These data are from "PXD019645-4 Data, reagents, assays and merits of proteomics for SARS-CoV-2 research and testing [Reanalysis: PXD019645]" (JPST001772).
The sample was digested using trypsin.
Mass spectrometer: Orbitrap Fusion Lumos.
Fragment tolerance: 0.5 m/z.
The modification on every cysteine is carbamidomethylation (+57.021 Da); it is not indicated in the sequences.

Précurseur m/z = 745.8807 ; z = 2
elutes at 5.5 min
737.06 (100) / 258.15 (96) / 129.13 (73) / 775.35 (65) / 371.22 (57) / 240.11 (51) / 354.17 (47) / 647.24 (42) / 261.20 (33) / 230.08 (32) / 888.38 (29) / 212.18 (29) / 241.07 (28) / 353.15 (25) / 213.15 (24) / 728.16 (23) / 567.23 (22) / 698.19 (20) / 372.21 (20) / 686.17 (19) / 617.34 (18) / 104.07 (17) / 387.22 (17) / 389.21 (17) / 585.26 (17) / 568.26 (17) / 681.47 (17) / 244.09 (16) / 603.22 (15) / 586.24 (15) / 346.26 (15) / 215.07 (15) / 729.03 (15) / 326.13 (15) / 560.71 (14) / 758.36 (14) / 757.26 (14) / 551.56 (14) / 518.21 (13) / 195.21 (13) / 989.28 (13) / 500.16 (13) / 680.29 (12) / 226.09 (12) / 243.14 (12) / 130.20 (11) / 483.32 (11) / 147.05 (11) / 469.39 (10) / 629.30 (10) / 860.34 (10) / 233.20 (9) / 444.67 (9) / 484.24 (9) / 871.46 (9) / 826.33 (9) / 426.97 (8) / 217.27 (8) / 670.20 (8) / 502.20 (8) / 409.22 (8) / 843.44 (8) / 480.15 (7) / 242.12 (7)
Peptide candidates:
1. QEIMTLKEEQNK (prob. 99%)
Modifications: none | Elemental formula: C62H107N17O23S | Monoisotopic mass: 1489.7446 Da | Error: +1.5 ppm | Intensity explained: 60% | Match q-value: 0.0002 | Neutral mass: 1489.747 Da | Order taken from the database: Q1-E2
Explained peaks:
737.06 (100) "parent-H2O²⁺" / 258.15 (96) "b2" / 129.13 (73) "y1-H2O" / 775.35 (65) "y6" / 371.22 (57) "b3" / 240.11 (51) "b2-H2O" / 354.17 (47) "b3-NH3" / 647.24 (42) "y5" / 261.20 (33) "y2" / 230.08 (32) "a2" / 888.38 (29) "y7" / 212.18 (29) "unassigned" / 241.07 (28) "unassigned" / 353.15 (25) "b3-H2O" / 213.15 (24) "unassigned" / 728.16 (23) "unassigned" / 567.23 (22) "unassigned" / 698.19 (20) "unassigned" / 372.21 (20) "unassigned" / 686.17 (19) "unassigned" / 617.34 (18) "y10²⁺" / 104.07 (17) "Imm-M" / 387.22 (17) "unassigned" / 389.21 (17) "y3" / 585.26 (17) "b5-H2O" / 568.26 (17) "unassigned" / 681.47 (17) "unassigned" / 244.09 (16) "y2-NH3" / 603.22 (15) "b5" / 586.24 (15) "unassigned" / 346.26 (15) "unassigned" / 215.07 (15) "unassigned" / 729.03 (15) "unassigned" / 326.13 (15) "unassigned" / 560.71 (14) "unassigned" / 758.36 (14) "y6-NH3" / 757.26 (14) "unassigned" / 551.56 (14) "unassigned" / 518.21 (13) "y4" / 195.21 (13) "unassigned" / 989.28 (13) "unassigned" / 500.16 (13) "unassigned" / 680.29 (12) "unassigned" / 226.09 (12) "unassigned" / 243.14 (12) "y2-H2O" / 130.20 (11) "unassigned" / 483.32 (11) "unassigned" / 147.05 (11) "y1" / 469.39 (10) "unassigned" / 629.30 (10) "y5-H2O" / 860.34 (10) "unassigned" / 233.20 (9) "unassigned" / 444.67 (9) "unassigned" / 484.24 (9) "unassigned" / 871.46 (9) "y7-NH3" / 826.33 (9) "unassigned" / 426.97 (8) "unassigned" / 217.27 (8) "unassigned" / 670.20 (8) "unassigned" / 502.20 (8) "b4" / 409.22 (8) "unassigned" / 843.44 (8) "unassigned" / 480.15 (7) "unassigned" / 242.12 (7) "unassigned"